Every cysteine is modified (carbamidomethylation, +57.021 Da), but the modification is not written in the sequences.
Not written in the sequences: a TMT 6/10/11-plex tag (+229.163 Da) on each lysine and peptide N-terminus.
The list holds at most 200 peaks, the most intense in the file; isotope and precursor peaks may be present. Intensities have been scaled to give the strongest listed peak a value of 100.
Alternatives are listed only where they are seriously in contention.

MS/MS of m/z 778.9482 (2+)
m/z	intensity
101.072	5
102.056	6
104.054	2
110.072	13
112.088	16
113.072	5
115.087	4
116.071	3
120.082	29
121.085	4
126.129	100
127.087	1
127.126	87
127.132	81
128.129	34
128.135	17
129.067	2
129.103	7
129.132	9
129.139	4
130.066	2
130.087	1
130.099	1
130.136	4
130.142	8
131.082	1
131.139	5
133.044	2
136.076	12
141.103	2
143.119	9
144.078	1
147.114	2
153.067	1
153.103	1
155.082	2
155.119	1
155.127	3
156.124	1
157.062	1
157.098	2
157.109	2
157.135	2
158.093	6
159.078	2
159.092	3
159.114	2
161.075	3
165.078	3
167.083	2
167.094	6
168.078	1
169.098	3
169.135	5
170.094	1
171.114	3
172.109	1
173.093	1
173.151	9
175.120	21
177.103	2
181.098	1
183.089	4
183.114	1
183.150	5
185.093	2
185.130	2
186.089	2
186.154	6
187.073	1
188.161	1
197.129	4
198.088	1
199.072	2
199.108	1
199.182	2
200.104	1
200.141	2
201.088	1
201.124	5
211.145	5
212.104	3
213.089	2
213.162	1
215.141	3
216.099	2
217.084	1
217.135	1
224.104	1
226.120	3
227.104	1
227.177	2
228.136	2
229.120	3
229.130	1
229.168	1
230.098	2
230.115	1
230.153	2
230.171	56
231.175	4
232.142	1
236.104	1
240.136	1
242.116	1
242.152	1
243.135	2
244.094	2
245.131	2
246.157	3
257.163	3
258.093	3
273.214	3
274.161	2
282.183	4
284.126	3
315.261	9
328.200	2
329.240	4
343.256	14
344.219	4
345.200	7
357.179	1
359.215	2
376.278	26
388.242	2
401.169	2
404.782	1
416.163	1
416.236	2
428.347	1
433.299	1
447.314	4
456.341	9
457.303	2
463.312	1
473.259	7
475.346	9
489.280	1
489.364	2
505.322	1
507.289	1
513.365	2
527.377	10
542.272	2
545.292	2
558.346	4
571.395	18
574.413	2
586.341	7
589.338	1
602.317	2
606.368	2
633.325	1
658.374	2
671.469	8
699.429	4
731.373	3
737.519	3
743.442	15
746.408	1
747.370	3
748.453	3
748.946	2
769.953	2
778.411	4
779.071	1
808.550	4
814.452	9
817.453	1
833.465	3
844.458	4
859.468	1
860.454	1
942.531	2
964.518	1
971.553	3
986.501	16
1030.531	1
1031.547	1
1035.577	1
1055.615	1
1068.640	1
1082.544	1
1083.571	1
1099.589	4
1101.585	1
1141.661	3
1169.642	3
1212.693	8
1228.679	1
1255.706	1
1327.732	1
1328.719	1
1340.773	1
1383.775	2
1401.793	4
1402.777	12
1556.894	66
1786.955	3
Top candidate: DAGILDGDLLAVR
Confidence: 99%
Modified residues: only the fixed ones
Precursor mass error: +2.9 ppm
Matched intensity: 56%
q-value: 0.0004
Ion assignments: 112.088 -> immonium R-NH3; 126.129 -> reporter ion; 127.126 -> reporter ion; 127.132 -> reporter ion; 128.129 -> reporter ion; 128.135 -> reporter ion; 129.132 -> reporter ion; 129.139 -> reporter ion; 130.136 -> reporter ion; 130.142 -> reporter ion; 131.139 -> reporter ion; 157.109 -> y1-H2O; 158.093 -> y1-NH3; 175.120 -> y1; 230.171 -> cleaved tag; 231.175 -> cleaved tag iso1; 242.152 -> AGI internal; 257.163 -> y2-NH3; 328.200 -> y3-NH3; 345.200 -> b1; 388.242 -> a2; 401.169 -> LDGD internal; 416.236 -> b2; 473.259 -> b3; 558.346 -> a4; 571.395 -> y5; 586.341 -> b4; 699.429 -> b5; 743.442 -> y7; 769.953 -> precursor-H2O++; 814.452 -> b6; 971.553 -> y9; 986.501 -> b8; 1099.589 -> b9; 1141.661 -> y11; 1212.693 -> y12; 1556.894 -> precursor

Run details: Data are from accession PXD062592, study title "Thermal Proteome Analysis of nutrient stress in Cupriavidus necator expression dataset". Source organism: Cupriavidus necator H16. Sample conditions: strain: H16; material: cells. Proteins were digested with trypsin. MS instrument: Q Exactive. Note that fragments of known charge are reported as if singly charged.